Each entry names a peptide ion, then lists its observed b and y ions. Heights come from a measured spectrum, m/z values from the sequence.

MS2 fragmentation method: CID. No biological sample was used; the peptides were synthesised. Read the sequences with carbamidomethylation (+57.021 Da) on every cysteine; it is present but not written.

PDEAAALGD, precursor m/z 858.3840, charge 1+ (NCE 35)
1) 342.130; 10 [b3]
2) 413.167; 12 [b4]
3) 446.225; 5 [y5]
4) 484.204; 19 [b5]
5) 517.262; 3 [y6]
6) 555.241; 58 [b6]
7) 646.304; 1 [y7]
8) 668.325; 100 [b7]
9) 725.346; 35 [b8]

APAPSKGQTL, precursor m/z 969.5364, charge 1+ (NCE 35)
1) 424.219; 1 [b5]
2) 546.325; 12 [y5]
3) 552.314; 19 [b6]
4) 609.336; 5 [b7]
5) 633.357; 5 [y6]
6) 730.409; 100 [y7]
7) 737.394; 23 [b8]
8) 801.446; 33 [y8]
9) 838.442; 20 [b9]
10) 898.499; 7 [y9]

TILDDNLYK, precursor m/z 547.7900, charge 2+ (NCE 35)
1) 215.139; 25 [b2]
2) 310.176; 16 [y2]
3) 423.260; 1 [y3]
4) 440.724; 12 [y7(2+)]
5) 443.250; 5 [b4]
6) 537.303; 6 [y4]
7) 558.277; 2 [b5]
8) 652.330; 10 [y5]
9) 767.357; 35 [y6]
10) 785.404; 2 [b7]
11) 880.441; 100 [y7]
12) 948.467; 3 [b8]